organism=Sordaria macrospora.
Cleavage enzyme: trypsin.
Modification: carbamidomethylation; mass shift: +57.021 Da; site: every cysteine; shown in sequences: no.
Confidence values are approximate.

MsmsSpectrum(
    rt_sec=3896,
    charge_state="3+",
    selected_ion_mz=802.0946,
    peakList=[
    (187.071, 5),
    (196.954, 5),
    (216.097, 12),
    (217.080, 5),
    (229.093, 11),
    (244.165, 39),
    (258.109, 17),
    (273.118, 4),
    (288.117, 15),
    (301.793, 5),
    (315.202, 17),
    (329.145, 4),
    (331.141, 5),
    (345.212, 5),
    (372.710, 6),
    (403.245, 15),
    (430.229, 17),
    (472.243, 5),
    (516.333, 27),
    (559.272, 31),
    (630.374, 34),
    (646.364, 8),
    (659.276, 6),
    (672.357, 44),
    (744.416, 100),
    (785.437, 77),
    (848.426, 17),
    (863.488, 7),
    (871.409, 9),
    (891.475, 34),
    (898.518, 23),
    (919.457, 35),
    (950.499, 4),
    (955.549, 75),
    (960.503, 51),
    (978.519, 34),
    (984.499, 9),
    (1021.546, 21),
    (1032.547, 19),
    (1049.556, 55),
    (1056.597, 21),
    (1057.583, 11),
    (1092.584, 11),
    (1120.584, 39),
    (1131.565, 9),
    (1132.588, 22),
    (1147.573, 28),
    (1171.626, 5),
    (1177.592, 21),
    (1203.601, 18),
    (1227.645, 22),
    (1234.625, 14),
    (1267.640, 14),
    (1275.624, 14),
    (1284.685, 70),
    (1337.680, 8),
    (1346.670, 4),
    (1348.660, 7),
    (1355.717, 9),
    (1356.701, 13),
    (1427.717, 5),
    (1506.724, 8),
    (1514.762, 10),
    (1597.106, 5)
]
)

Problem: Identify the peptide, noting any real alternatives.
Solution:
1) RVFINNFSAAGGNTGILLEDAPK (high)

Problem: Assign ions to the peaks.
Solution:
internal DA: 187.071
internal NT: 216.097
internal NN: 229.093
y2: 244.165
internal GNT: 273.118
y3: 315.202
b6^2: 372.710
b3: 403.245
y4: 430.229
b4: 516.333
y5: 559.272
b5: 630.374
y6: 672.357
b6: 744.416
y7: 785.437
a7: 863.488
b7: 891.475
y8: 898.518
y9: 955.549
b8-H2O: 960.503
b8: 978.519
b9: 1049.556
y10: 1056.597
b10: 1120.584
b11: 1177.592
y12: 1227.645
b12: 1234.625
y13-NH3: 1267.640
y13: 1284.685
y14-H2O: 1337.680
b13: 1348.660
y14: 1355.717
b15: 1506.724
Likely interfering peptide: TDALAFIDGDAPAPTK/2 at m/z 801.91, with b2 217.080, b3 288.117, y3 345.212, b5 472.243, y9 871.409, y10 984.499, y11 1131.565